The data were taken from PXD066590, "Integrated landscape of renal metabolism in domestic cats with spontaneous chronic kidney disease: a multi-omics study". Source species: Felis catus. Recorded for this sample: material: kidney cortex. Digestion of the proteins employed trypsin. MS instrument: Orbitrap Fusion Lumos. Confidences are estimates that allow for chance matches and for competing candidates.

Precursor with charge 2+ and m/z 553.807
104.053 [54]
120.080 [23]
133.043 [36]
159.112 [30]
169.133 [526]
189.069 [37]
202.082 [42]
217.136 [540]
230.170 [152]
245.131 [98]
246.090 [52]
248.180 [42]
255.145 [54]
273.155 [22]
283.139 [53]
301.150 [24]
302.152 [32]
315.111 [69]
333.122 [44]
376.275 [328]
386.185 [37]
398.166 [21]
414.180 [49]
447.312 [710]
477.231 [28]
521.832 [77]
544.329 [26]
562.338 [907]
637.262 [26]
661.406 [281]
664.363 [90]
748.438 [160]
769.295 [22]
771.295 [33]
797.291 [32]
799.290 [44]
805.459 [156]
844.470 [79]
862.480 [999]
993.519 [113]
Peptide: IMGGSVDAK[TMT6plex] (prob. 99%)
Mods: a TMT 6/10/11-plex tag on K9
Calculated monoisotopic mass: 1105.6004 Da
Bonds covered: 8 of 8
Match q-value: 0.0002
Neutral mass: 1105.599 Da
Interpreted peaks:
y_7: 862.48
y_3: 562.34
y_2: 447.31
a_2: 217.14
y_1: 376.28
y_4: 661.41
y_5: 748.44
y_6: 805.46
intact tag: 230.17
y_8: 993.52
b_2: 245.13
y_7-H2O: 844.47
imm M: 104.05
internal MGG: 246.09
internal MGGS: 333.12
internal GGS: 202.08
internal MG: 189.07
b_3: 302.15
y_3-H2O: 544.33
internal GGSV: 301.15